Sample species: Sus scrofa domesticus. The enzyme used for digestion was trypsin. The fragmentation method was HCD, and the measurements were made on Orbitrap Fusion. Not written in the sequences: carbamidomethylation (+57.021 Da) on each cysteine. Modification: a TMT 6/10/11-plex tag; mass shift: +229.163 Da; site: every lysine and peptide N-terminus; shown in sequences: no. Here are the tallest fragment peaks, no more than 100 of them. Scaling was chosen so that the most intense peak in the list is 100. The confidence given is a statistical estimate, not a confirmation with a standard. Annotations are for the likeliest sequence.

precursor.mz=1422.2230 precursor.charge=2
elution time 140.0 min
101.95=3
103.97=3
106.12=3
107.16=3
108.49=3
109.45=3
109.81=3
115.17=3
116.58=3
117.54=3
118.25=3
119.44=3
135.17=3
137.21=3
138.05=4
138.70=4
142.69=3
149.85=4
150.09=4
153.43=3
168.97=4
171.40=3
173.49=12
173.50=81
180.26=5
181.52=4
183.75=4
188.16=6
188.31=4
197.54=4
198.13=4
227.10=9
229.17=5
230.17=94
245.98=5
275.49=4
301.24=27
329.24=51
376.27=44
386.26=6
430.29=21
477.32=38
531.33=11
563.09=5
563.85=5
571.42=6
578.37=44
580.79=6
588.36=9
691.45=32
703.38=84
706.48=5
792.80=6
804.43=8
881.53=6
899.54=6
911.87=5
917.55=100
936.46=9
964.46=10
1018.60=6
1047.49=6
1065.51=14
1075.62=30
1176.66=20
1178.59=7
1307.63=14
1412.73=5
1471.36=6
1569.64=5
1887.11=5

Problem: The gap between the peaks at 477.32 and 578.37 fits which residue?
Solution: Gap: 101.05 | Match: threonine (T) | Residue mass: 101.05

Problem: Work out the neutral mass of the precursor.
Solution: The value is 2842.431 Da, the product of (m/z − 1.00728) and 2.

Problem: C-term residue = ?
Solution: Lysine, written K.

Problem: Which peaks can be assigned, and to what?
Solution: {"y1 +K": 376.27, "y2 +T": 477.32, "y3 +T": 578.37, "y4 +L": 691.45, "y6 +PE": 917.55, "y7 +T": 1018.60, "y8 +G": 1075.62, "y9 +T": 1176.66, "b1 +V": 329.24, "b2 +T": 430.29, "b3 +T": 531.33, "b4 +G": 588.36, "b5 +D": 703.38, "b6 +T": 804.43, "b7 +C": 964.46, "b8 +T": 1065.51, "b9 +L": 1178.59, "b10 +E": 1307.63, "y6-H2O": 899.54, "b8-H2O": 1047.49, "a1": 301.24, "a7": 936.46, "internal-PE": 227.10, "intact tag": 230.17}

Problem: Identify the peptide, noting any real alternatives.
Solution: VTTGDTCTLECTVTGTPELTTK, near certain, 99%